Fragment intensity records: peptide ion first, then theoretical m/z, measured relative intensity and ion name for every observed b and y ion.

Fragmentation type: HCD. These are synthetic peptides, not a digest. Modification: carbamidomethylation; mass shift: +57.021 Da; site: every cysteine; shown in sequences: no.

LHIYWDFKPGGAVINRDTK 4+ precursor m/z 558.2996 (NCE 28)
147.113 : 0.07 y1;
248.160 : 0.48 y2;
251.150 : 0.47 b2;
364.234 : 0.19 b3;
376.544 : 0.10 y11³⁺;
423.246 : 0.02 y7²⁺;
468.265 : 0.23 y13³⁺;
487.275 : 0.02 y9²⁺;
506.607 : 0.05 y14³⁺;
515.786 : 0.06 y10²⁺;
527.298 : 0.06 b4;
552.287 : 0.04 b8²⁺;
564.312 : 1.00 y11²⁺;
568.634 : 0.07 y15³⁺;
622.988 : 0.20 y16³⁺;
628.359 : 0.04 y12²⁺;
629.324 : 0.02 b10²⁺;
633.331 : 0.07 y5;
660.683 : 0.34 y17³⁺;
661.679 : 0.44 b17³⁺;
693.354 : 0.06 b12²⁺;
695.362 : 0.02 b18³⁺;
701.894 : 0.04 y13²⁺;
706.369 : 0.10 y18³⁺;
713.377 : 0.05 b5;
742.888 : 0.05 b13²⁺;
746.416 : 0.08 y6;
759.407 : 0.14 y14²⁺;
828.404 : 0.21 b6;
852.447 : 0.26 y15²⁺;
933.979 : 0.07 y16²⁺;
975.472 : 0.16 b7;
1030.564 : 0.02 y10;
1103.567 : 0.03 b8;
1127.617 : 0.04 y11

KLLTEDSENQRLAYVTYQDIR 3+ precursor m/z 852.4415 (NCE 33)
175.119 : 0.17 y1;
242.186 : 0.08 b2;
288.203 : 1.00 y2;
355.270 : 0.08 b3;
403.230 : 0.02 y3;
456.318 : 0.02 b4;
531.289 : 0.02 y4;
585.361 : 0.01 b5;
657.836 : 0.01 b11²⁺;
694.352 : 0.03 y5;
699.380 : 0.01 y11²⁺;
700.388 : 0.02 b6;
714.378 : 0.01 b12²⁺;
749.897 : 0.01 b13²⁺;
763.410 : 0.01 y12²⁺;
795.400 : 0.06 y6;
820.431 : 0.08 y13²⁺;
831.428 : 0.02 b14²⁺;
880.963 : 0.01 b15²⁺;
884.952 : 0.01 y14²⁺;
894.468 : 0.04 y7;
928.469 : 0.23 y15²⁺;
931.486 : 0.01 b16²⁺;
985.982 : 0.11 y16²⁺;
1030.505 : 0.01 b9;
1050.503 : 0.11 y17²⁺;
1057.531 : 0.04 y8;
1101.027 : 0.31 y18²⁺;
1128.568 : 0.03 y9;
1134.561 : 0.02 b19²⁺;
1157.569 : 0.34 y19²⁺;
1158.564 : 0.24 b10;
1214.111 : 0.15 y20²⁺;
1241.652 : 0.02 y10

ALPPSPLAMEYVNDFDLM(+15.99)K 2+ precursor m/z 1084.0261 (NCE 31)
147.113 : 0.09 y1;
185.128 : 0.06 b2;
282.181 : 0.09 b3;
294.148 : 0.21 y2;
407.232 : 0.12 y3;
466.266 : 0.07 b5;
522.259 : 0.08 y4;
563.319 : 0.12 b6;
669.328 : 0.12 y5;
784.355 : 0.03 y6;
851.397 : 0.03 y14²⁺;
898.398 : 0.08 y7;
943.439 : 0.06 y16²⁺;
991.966 : 1.00 y17²⁺;
997.466 : 0.08 y8;
1160.529 : 0.07 y9;
1289.572 : 0.06 y10;
1420.612 : 0.03 y11;
1491.649 : 0.02 y12;
1701.786 : 0.03 y14

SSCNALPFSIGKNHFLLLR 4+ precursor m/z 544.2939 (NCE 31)
175.071 : 0.12 b2;
175.119 : 0.07 y1;
288.203 : 0.04 y2;
335.102 : 0.01 b3;
399.753 : 0.01 y6²⁺;
401.287 : 0.09 y3;
404.252 : 0.01 y10³⁺;
433.263 : 0.01 y11³⁺;
449.145 : 0.05 b4;
456.774 : 0.05 y7²⁺;
514.371 : 0.16 y4;
514.637 : 0.40 y13³⁺;
520.182 : 0.26 b5;
520.822 : 0.03 y8²⁺;
549.333 : 0.28 y9²⁺;
552.331 : 0.06 y14³⁺;
605.875 : 0.16 y10²⁺;
614.025 : 0.01 y16³⁺;
633.266 : 0.06 b6;
649.391 : 0.53 y11²⁺;
661.440 : 0.11 y5;
667.368 : 0.01 y17³⁺;
722.925 : 0.31 y12²⁺;
771.451 : 1.00 y13²⁺;
798.498 : 0.08 y6;
827.993 : 0.07 y14²⁺;
863.512 : 0.05 y15²⁺;
912.541 : 0.12 y7;
1040.636 : 0.03 y8;
1097.658 : 0.11 y9;
1210.742 : 0.01 y10;
1297.774 : 0.03 y11

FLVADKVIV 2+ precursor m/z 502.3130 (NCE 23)
118.086 : 0.13 y1;
231.170 : 0.08 y2;
261.160 : 0.79 b2;
360.228 : 0.15 b3;
573.361 : 0.10 y5;
644.398 : 0.32 y6;
743.466 : 1.00 y7;
773.456 : 0.17 b7;
886.540 : 0.21 b8

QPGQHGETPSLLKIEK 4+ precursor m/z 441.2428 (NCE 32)
147.113 : 0.81 y1;
226.119 : 0.11 b2;
259.171 : 0.07 y4²⁺;
276.155 : 0.20 y2;
283.140 : 0.19 b3;
309.867 : 0.06 y8³⁺;
315.713 : 0.23 y5²⁺;
372.255 : 0.07 y6²⁺;
389.239 : 0.36 y3;
451.258 : 0.17 y12³⁺;
464.297 : 0.91 y8²⁺;
512.951 : 1.00 y14³⁺;
514.821 : 0.21 y9²⁺;
517.334 : 0.49 y4;
539.286 : 0.21 b15³⁺;
545.302 : 0.91 y15³⁺;
607.853 : 0.18 y11²⁺;
630.419 : 0.50 y5;
676.383 : 0.34 y12²⁺;
743.503 : 0.19 y6;
768.923 : 0.13 y14²⁺;
830.535 : 0.23 y7;
927.587 : 0.32 y8

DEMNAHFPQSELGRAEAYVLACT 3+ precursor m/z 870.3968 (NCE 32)
120.066 : 0.09 y1;
280.096 : 0.98 y2;
351.133 : 0.14 y3;
376.117 : 0.03 b3;
464.217 : 0.04 y4;
490.160 : 0.05 b4;
561.197 : 0.13 b5;
563.286 : 0.02 y5;
643.759 : 0.01 b11²⁺;
698.256 : 0.38 b6;
806.862 : 0.04 b14²⁺;
834.406 : 0.03 y15²⁺;
842.381 : 0.03 b15²⁺;
845.325 : 0.43 b7;
906.902 : 0.19 b16²⁺;
942.421 : 0.67 b17²⁺;
1023.952 : 1.00 b18²⁺;
1060.515 : 0.06 y19²⁺;
1070.436 : 0.01 b9;
1073.487 : 0.92 b19²⁺;
1130.029 : 0.28 b20²⁺;
1165.547 : 0.19 b21²⁺